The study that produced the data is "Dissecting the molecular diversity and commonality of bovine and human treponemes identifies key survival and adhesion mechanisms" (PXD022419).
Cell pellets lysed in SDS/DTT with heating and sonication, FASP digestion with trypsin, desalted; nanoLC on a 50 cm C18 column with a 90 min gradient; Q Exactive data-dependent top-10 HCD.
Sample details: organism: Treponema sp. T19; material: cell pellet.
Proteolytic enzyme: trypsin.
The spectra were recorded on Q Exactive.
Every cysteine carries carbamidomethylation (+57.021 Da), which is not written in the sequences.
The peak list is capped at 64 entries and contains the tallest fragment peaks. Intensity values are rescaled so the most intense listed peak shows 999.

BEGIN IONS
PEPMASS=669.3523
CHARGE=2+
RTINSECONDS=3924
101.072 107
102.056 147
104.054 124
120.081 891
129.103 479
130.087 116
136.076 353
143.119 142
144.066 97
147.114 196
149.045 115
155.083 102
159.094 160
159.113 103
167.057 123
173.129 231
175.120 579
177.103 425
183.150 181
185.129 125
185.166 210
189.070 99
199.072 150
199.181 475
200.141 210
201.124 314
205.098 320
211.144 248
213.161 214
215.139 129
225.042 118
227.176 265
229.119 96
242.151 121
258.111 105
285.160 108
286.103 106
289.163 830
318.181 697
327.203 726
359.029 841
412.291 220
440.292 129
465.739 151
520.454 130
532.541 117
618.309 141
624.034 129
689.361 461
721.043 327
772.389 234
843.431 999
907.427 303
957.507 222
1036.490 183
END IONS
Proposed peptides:
* GFIIAM[Oxidation]ATLDGGR	almost certain
Cleavages seen: 6 of 12; Protein match: Cyclohex-1-ene-1-carbonyl-CoA dehydrogenase (HMPREF9195_00088, A0AA87THK4); Position in protein: 236-248; Order taken from the database: G1-F2, A5-M6, A7-D10
Ions assigned:
  843.43 y9-CH4SO
  120.08 imm(F)
  289.16 y3
  318.18 b3
  175.12 y1
  689.36 y7
  177.10 a2
  205.10 b2
  907.43 y9
  104.05 imm(M)